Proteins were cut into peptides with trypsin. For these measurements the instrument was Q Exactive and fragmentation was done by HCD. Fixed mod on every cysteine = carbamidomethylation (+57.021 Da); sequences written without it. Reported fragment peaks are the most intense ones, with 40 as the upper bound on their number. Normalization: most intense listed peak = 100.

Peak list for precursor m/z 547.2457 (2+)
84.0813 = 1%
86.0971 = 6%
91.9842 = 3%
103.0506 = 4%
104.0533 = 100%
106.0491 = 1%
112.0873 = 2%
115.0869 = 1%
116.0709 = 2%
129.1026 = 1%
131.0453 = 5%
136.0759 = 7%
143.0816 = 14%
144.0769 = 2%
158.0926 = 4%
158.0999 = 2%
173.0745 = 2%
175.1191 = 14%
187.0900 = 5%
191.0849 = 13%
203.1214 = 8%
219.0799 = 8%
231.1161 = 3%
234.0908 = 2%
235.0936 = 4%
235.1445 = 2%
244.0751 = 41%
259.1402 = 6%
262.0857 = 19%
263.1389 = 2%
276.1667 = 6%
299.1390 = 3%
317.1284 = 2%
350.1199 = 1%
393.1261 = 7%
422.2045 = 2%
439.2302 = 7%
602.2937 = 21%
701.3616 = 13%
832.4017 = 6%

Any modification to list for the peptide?
Yes, carbamylation on the N-terminus.

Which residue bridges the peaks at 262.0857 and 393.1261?
Gap of 131.0404 observed, consistent with residue mass 131.0405 for methionine (M).

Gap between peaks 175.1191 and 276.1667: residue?
The observed gap, 101.0476, agrees with the residue mass of threonine (T), 101.0477.

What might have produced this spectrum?
[Carbamyl]-SMMVYYTR
Confidence: 90%
Could also be: none found

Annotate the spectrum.
103.0506 a1
104.0533 M immonium
112.0873 R-17 immonium
131.0453 b1
136.0759 Y immonium
158.0926 y1-17
175.1191 y1
203.1214 internal MV-28
231.1161 internal MV
234.0908 a2
235.1445 internal VY-28
244.0751 b2-18
259.1402 y2-17
262.0857 b2
263.1389 internal VY
276.1667 y2
393.1261 b3
422.2045 y3-17
439.2302 y3
602.2937 y4
701.3616 y5
832.4017 y6

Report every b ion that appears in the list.
b1, b2 and b3.

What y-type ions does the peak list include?
y1, y2, y3, y4, y5 and y6.

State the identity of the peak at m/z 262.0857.
The peak at m/z 262.0857 is the ion b2, which here means the first 2 residues (SM), charge 1+.